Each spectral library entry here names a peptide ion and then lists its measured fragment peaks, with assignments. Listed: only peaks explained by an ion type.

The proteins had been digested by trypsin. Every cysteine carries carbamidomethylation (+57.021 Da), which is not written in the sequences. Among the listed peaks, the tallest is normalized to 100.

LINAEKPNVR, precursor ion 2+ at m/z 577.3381
84.044 1 imm E-H2O
84.081 9 imm K-NH3
86.096 71 imm L/I
158.092 4 y1-NH3
175.119 6 y1
199.180 43 a2
227.176 14 b2
299.174 1 INA internal
315.130 5 NAE internal
341.220 9 b3
407.231 1 y7^2
412.255 1 b4
485.283 43 y4
613.375 21 y5
742.419 18 y6
813.453 18 y7
910.478 6 y8-NH3
927.500 100 y8
1040.586 14 y9
Confidence: 99%

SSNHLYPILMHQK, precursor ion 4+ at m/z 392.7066
110.072 59 imm H
129.102 28 y1-H2O
130.087 15 y1-NH3
136.076 100 imm Y
147.077 14 a2
147.113 20 y1
175.071 3 b2
183.149 78 PI-CO internal
211.145 18 PI internal
223.154 3 HL-CO internal
251.150 4 HL internal
252.110 13 NH internal
257.161 17 y2-H2O
258.144 34 y2-NH3
266.125 38 HQ internal
269.106 32 MH internal
272.140 6 y4^2
275.171 30 y2
321.131 7 SNH-H2O internal
324.227 12 PIL internal
328.680 3 y5^2
339.140 24 SNH internal
365.192 20 NHL internal
382.191 29 LMH internal
397.167 17 MHQ internal
398.178 23 a4
400.194 4 b7^2
408.165 5 b4-H2O
412.230 65 y3
426.174 20 b4
433.751 15 y7^2
452.225 19 SNHL internal
510.252 12 LMHQ internal
528.257 39 NHLY internal
539.261 26 b5
543.271 60 y4
639.332 6 y5-NH3
656.355 100 y5
702.319 16 b6
769.441 27 y6
866.490 6 y7
Confidence: 99%

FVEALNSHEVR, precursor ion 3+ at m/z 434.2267
102.055 3 imm E
110.072 9 imm H
120.081 100 imm F
157.134 5 AL-CO internal
173.093 8 EA-CO internal
175.119 9 y1
183.076 4 EA-H2O internal
185.128 1 AL internal
201.088 9 EA internal
201.124 8 VE-CO internal
219.149 48 a2
228.135 3 LN internal
229.119 6 VE internal
247.143 6 b2
270.648 2 y4^2
274.187 13 y2
300.155 5 VEA internal
314.166 4 y5^2
371.186 7 y6^2
403.231 7 y3
427.729 6 y7^2
463.244 6 y8^2
518.763 8 y9-H2O^2
527.768 5 y9^2
540.289 12 y4
609.311 1 y5-H2O
627.323 14 y5
724.338 4 y6-NH3
741.364 19 y6
854.444 8 y7
925.483 1 y8
Confidence: 99%